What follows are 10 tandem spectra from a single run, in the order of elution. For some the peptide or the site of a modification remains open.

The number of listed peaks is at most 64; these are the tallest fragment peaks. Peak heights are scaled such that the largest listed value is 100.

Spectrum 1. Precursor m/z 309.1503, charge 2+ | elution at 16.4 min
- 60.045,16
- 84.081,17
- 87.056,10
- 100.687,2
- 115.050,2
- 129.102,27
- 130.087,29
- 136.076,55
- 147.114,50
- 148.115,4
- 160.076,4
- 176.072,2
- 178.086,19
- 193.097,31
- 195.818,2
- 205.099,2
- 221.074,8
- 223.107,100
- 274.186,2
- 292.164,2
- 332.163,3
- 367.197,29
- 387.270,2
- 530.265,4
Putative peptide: no confident match

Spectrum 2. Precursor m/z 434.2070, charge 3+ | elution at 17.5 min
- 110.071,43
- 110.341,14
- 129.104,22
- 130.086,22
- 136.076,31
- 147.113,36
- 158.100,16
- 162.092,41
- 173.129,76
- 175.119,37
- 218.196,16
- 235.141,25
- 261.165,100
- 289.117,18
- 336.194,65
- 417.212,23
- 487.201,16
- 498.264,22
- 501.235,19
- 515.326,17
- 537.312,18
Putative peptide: unknown

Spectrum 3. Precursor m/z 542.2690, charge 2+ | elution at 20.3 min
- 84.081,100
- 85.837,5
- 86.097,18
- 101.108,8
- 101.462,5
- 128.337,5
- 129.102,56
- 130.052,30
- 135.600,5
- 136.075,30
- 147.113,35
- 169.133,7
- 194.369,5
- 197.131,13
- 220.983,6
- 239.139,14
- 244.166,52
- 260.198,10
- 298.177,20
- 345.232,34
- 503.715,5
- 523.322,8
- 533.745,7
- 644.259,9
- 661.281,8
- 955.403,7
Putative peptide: KDESSNYLK [80%]
Peak identities: y1 (147.11) | y2 (260.20) | b6 (661.28) | y1-18 (129.10) | b6-17 (644.26) | a1 (101.11) | imm K-17 (84.08) | imm L/I (86.10) | imm Y (136.08)

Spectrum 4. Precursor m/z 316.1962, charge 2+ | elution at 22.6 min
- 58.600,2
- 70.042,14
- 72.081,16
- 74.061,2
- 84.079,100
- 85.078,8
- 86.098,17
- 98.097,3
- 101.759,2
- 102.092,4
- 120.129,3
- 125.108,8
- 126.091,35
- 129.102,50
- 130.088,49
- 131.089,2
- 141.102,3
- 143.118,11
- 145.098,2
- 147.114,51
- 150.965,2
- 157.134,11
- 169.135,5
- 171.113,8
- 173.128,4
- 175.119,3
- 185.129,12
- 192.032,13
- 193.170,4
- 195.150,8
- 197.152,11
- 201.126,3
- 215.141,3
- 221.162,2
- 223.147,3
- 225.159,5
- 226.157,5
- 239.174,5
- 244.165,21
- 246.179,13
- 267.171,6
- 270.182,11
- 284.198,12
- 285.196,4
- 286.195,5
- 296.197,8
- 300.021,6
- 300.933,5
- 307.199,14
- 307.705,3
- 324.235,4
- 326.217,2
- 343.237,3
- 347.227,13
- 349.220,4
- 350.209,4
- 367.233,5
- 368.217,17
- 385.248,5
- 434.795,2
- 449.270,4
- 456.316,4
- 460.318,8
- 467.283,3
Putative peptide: not identified

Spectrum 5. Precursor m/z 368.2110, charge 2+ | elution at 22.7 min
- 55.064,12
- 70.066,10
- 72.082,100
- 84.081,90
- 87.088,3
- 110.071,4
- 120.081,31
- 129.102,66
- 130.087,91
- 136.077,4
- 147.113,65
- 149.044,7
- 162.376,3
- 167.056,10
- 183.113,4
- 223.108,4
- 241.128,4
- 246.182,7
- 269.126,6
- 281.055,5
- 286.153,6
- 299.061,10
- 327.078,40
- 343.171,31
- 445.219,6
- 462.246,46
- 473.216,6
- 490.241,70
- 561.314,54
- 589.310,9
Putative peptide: unidentified

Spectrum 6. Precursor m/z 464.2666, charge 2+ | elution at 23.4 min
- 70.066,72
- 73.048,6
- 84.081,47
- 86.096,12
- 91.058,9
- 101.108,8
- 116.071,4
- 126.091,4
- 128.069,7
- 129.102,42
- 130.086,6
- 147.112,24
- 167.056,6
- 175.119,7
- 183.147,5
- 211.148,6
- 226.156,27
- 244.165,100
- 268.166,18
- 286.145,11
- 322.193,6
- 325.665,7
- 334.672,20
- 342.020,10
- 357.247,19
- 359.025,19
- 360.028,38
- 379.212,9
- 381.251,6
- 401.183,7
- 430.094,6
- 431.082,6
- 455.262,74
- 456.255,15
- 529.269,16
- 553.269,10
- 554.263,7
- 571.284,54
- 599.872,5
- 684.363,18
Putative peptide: VDKNNLPK [35%]
Peak identities: y1 (147.11) | y2 (244.17) | y3 (357.25) | b5 (571.28) | b5(2+) (286.15) | b6 (684.36) | y1-18 (129.10) | y1-17 (130.09) | y2-18 (226.16) | b5-18 (553.27) | b5-17 (554.26) | p-18(2+) (455.26) | imm P (70.07) | imm K-17 (84.08) | imm L/I (86.10) | imm K (101.11)

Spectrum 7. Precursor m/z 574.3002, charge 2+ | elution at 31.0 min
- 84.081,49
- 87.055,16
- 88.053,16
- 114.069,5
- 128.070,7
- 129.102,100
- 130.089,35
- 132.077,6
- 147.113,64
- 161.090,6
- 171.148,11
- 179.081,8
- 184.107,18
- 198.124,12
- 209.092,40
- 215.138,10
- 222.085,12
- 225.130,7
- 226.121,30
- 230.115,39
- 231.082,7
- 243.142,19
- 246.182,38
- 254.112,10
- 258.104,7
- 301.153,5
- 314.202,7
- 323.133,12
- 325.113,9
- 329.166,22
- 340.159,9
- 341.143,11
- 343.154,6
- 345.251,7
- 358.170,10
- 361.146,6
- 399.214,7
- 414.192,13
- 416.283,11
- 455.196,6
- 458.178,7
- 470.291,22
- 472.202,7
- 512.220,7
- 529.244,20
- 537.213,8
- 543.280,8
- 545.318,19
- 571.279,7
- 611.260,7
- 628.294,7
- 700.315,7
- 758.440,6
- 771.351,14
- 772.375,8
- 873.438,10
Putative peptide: unknown

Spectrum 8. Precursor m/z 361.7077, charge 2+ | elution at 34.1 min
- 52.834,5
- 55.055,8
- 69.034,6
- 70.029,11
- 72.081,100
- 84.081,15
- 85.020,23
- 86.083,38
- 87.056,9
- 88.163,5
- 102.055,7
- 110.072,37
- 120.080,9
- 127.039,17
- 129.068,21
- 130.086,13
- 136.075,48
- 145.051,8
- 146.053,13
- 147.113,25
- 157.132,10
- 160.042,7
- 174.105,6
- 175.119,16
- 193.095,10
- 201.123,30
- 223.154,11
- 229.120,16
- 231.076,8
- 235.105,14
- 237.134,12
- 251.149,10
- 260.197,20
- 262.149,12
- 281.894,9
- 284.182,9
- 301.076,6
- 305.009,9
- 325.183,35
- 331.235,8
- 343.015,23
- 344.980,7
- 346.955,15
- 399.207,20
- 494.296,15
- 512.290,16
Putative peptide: no confident match

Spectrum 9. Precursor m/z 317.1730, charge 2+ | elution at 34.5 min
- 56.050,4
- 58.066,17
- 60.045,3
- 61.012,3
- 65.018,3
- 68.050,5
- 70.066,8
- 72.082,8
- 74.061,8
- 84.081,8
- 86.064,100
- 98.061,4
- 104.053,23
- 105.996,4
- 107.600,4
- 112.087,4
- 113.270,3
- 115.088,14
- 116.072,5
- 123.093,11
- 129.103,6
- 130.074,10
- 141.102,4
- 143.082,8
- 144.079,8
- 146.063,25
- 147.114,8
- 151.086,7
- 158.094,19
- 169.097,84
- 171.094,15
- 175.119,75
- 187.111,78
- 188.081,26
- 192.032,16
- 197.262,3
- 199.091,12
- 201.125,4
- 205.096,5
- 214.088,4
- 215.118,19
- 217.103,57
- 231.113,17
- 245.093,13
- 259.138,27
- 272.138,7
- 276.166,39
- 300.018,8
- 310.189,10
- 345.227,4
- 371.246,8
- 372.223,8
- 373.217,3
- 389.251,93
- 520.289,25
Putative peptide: unknown

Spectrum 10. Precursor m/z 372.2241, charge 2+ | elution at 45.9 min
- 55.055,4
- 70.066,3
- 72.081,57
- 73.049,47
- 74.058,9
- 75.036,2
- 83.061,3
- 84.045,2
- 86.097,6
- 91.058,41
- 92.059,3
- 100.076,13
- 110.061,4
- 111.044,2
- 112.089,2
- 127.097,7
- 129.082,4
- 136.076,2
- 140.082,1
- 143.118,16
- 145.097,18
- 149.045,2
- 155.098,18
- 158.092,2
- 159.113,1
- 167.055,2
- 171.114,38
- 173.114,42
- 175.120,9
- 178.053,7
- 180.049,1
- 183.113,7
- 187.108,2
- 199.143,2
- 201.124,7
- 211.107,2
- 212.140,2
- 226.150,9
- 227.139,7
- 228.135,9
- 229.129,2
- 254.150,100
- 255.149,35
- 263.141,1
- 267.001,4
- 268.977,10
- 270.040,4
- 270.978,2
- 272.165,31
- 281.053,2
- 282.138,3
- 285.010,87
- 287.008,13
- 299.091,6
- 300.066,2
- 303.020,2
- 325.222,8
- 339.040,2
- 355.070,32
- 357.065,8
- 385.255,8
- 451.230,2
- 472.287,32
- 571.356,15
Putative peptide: not identified

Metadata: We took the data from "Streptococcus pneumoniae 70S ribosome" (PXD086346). Origin (species): Streptococcus pneumoniae TIGR4. The study checks for ribosomal protein bL27 and its N-terminal processing in purified 70S ribosomes of Streptococcus pneumoniae. Ribosomes from wild-type TIGR4 are compared with those from a TIGR4 mutant lacking the Prp protease, one run each. Conditions of this sample: strain: TIGR4; material: purified 70S ribosome; extract: in-gel trypsin digest, three gel slices. Cleaved with trypsin. For these measurements the instrument was Q Exactive HF.